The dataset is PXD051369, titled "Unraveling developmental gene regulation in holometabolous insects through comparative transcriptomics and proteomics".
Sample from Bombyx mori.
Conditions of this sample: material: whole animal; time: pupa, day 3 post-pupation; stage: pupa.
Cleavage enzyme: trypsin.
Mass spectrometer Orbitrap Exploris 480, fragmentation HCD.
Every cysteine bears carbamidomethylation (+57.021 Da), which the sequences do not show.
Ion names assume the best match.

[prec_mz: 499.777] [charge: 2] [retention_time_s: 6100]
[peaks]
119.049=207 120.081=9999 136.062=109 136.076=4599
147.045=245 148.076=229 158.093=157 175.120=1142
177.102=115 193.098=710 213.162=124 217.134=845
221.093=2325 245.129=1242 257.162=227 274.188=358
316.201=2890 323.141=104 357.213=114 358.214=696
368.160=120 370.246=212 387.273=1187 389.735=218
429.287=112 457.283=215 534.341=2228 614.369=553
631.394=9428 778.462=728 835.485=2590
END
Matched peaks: 175.120 (y1); 274.188 (y2); 387.273 (y3); 534.341 (y4); 631.394 (y5); 316.201 (y5(2+)); 778.462 (y6); 389.735 (y6(2+)); 835.485 (y7); 221.093 (b2); 368.160 (b3); 158.093 (y1-17); 257.162 (y2-17); 370.246 (y3-17); 614.369 (y5-17); 193.098 (a2); 213.162 (internal-IV); 217.134 (internal-FP-28); 245.129 (internal-FP); 358.214 (internal-PFI); 457.283 (internal-PFIV); 120.081 (immonium F); 136.076 (immonium Y)
Call: YGFPFIVR
Confidence: 99%
Next best: none
Calculated mass: 997.5385 Da | Explained intensity: 97% | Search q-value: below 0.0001 | Observed mass: 997.539 Da